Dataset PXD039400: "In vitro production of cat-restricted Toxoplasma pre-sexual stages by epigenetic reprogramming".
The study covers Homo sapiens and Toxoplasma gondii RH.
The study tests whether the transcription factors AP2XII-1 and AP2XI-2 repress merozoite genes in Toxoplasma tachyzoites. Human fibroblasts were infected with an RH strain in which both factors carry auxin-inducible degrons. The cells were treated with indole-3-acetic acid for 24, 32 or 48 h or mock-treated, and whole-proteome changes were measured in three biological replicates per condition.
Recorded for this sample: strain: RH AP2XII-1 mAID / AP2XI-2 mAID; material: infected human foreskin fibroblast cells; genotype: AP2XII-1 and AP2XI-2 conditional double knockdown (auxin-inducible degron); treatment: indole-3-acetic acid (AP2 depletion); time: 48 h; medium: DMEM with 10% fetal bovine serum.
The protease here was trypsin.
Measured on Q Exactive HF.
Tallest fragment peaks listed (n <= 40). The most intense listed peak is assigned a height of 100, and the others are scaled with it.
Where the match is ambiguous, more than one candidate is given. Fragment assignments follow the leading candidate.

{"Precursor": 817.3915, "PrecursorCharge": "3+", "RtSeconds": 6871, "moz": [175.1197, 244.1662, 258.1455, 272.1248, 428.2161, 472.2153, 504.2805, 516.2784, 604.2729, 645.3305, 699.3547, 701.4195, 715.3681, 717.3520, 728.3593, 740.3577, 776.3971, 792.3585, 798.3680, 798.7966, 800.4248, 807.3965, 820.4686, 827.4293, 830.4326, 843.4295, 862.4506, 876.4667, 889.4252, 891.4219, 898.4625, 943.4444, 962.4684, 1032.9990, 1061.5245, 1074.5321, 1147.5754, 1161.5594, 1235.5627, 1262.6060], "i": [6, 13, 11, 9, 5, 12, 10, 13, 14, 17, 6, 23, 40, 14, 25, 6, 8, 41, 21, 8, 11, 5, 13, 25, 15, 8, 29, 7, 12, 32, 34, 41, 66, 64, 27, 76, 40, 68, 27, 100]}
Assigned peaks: y2 at 244.1662, y5 at 516.2784, y6 at 645.3305, y7 at 792.3585, y8 at 891.4219, y9 at 962.4684, y10 at 1061.5245, b3 at 272.1248, b5 at 428.2161, y7-CH4SO at 728.3593, y8-CH4SO at 827.4293, y9-CH4SO at 898.4625
Match: GDVVGIDLGTTNSC[Carbamidomethyl]VAVM[Oxidation]EGSQPK (probable)
Modified residues: carbamidomethylation on C14 and oxidation on M18
Elemental formula: C100H168N28O39S2
Share of listed intensity explained: 31%
Bond coverage: 9 of 23
Protein: Heat shock protein (BN1205_000570, B6KHU4)
Residues: 107-130
Probable second peptide in the scan: TGVITSPDFPNPYPK (2+, m/z 816.91): b3 at 258.1455, y4 at 504.2805, y7 at 862.4506, y9 at 1074.5321, y10 at 1161.5594, y11 at 1262.6060